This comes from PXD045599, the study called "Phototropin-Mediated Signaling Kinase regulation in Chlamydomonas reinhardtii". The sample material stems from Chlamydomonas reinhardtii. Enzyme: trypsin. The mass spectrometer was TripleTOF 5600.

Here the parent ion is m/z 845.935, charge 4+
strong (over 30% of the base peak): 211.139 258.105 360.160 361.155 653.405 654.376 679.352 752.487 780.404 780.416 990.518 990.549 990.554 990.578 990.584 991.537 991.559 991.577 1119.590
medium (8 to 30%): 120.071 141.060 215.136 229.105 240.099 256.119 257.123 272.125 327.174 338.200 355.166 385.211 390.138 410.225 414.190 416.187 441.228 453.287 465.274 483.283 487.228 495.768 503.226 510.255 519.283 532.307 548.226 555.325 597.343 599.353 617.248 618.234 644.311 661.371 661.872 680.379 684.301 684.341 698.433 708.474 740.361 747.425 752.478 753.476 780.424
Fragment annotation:
679.352	y6+
780.404	y7+ +T
990.549	y9+ +PL
495.768	y9++
1119.590	y10+ +E
653.405	b6+
752.478	b7+ +V
532.307	b10-H3PO4++
661.371	b12-H3PO4++
661.872	b12-H3PO4++ M+1
Candidate: KPQTVVVT[+79.9663]EVEEMEVEQIIEPLTFQSAAR (strong, 90%)
Mods: phosphorylation on T8
Intensity explained: 21%
Cleavages seen: 6 of 28
Protein: Armadillo-like repeats domain-containing protein (CHLRE_09g402950v5, A0A2K3DCP5)
Location: 155-183
Protein's organism: Chlamydomonas reinhardtii